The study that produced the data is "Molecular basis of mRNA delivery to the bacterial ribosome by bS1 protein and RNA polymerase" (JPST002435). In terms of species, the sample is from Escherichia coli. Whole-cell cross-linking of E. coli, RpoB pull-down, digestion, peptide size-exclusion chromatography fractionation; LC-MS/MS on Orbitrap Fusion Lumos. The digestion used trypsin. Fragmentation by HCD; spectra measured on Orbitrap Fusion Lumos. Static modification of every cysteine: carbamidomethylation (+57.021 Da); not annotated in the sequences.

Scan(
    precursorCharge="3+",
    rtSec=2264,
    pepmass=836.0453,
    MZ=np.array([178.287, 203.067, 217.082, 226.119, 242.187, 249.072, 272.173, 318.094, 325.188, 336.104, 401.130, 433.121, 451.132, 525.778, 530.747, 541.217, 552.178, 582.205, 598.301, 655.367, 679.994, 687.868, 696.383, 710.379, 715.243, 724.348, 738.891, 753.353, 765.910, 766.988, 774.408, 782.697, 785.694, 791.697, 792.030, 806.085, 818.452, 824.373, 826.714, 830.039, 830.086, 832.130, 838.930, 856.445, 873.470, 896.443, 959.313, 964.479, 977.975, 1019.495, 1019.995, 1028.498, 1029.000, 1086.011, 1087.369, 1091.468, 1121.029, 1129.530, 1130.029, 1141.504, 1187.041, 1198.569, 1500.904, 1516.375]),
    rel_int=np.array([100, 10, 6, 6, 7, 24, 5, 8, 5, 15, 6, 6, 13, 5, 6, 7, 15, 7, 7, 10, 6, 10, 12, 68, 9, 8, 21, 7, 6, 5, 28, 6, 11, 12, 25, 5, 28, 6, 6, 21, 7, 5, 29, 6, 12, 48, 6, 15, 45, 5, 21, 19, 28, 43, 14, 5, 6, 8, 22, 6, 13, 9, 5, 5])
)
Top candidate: RFHTLSGGKPQVE[Dehydrated]GAEDYTDSDD (possible, 55%) / another sequence or form (possible, 45%)
Measured neutral mass: 2505.114 Da
Interpreted peaks: 710.379 [b13^2+], 896.443 [b17^2+], 977.975 [b18^2+], 1086.011 [b20^2+], 838.930 [b16^2+], 774.408 [b15^2+], 1029.000 [b19^2+ isotope], 249.072 [y2], 1130.029 [b21^2+ isotope], 738.891 [b14^2+], 1019.995 [b19-NH3^2+], 830.039 [prec-H2O^3+], 1028.498 [b19^2+], 552.178 [y5], 336.104 [y3], 1087.369 [y10], 1187.041 [b22^2+], 451.132 [y4], 203.067 [internal DS], 655.367 [b5], 715.243 [y6], 1129.530 [b21^2+], 318.094 [y3-H2O], 217.082 [internal TD], 433.121 [y4-H2O], 959.313 [y8], 226.119 [internal PQ], 856.445 [b8], 1019.495 [b19-H2O^2+], 325.188 [internal PQV]